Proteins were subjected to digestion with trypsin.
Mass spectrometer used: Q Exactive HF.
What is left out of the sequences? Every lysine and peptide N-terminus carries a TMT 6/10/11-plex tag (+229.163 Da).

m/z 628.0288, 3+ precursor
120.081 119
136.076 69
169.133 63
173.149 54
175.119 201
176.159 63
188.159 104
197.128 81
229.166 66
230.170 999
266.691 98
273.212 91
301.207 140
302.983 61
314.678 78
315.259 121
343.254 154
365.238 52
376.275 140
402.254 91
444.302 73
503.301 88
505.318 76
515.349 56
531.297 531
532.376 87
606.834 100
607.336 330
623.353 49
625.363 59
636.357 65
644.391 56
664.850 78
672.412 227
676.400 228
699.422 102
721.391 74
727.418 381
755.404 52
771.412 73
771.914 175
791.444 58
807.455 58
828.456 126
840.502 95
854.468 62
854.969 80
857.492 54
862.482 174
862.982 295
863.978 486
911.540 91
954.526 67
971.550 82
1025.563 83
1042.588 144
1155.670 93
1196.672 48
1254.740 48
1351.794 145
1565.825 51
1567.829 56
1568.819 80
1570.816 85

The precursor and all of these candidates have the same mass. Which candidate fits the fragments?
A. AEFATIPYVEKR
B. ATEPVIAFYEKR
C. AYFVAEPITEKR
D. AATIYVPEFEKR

Answer: B
Match counts for b and y ions: 6 for A, 16 for B, 5 for C and 5 for D.

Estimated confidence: 0.99
Marked peaks: 230.170 = cleaved tag | 531.297 = b3 | 727.418 = b5 | 676.400 = y9++ | 175.119 = y1 | 1351.794 = y9 | 1042.588 = y6 | 301.207 = b1 | 120.081 = Imm-F | 699.422 = a5 | 266.691 = y2++ | 840.502 = b6 | 1155.670 = y7 | 402.254 = b2 | 273.212 = a1 | 911.540 = b7 | 503.301 = a3 | 532.376 = y2 | 1025.563 = y6-NH3 | 971.550 = y5 | 136.076 = Imm-Y | 954.526 = y5-NH3 | 807.455 = y4-NH3 | 791.444 = y11++ | 644.391 = y3-NH3 | 515.349 = y2-NH3 | 1254.740 = y8